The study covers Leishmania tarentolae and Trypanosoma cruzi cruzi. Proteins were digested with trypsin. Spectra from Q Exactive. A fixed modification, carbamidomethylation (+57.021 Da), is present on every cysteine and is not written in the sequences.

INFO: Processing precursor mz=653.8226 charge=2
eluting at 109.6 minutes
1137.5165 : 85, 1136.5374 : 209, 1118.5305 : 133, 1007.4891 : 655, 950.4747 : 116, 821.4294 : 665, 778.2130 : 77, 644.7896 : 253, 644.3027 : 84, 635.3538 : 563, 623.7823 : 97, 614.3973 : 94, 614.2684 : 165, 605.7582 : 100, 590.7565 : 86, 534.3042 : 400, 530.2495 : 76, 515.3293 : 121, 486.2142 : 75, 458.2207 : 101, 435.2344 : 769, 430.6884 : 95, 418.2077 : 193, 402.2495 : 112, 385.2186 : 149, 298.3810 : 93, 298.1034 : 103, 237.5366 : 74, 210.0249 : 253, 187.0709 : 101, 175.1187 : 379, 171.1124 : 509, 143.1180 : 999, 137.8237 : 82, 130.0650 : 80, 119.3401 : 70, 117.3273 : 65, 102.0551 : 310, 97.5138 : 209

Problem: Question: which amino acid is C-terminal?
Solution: The residue is arginine (R).

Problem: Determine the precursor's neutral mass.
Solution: Evaluating 2 × (m/z − 1.00728) gives 1305.631 Da.

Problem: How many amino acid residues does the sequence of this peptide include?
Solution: It contains 11 residues.

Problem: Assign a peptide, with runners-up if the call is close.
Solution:
- GLEGEWTVPYR (confident)

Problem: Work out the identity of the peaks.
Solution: 175.1187 is y1, 435.2344 is y3, 534.3042 is y4, 635.3538 is y5, 821.4294 is y6, 950.4747 is y7, 1007.4891 is y8, 1136.5374 is y9, 171.1124 is b2, 486.2142 is b5, 418.2077 is y3-NH3, 1118.5305 is y9-H2O, 143.1180 is a2, 458.2207 is a5, 187.0709 is int EG, 102.0551 is immonium E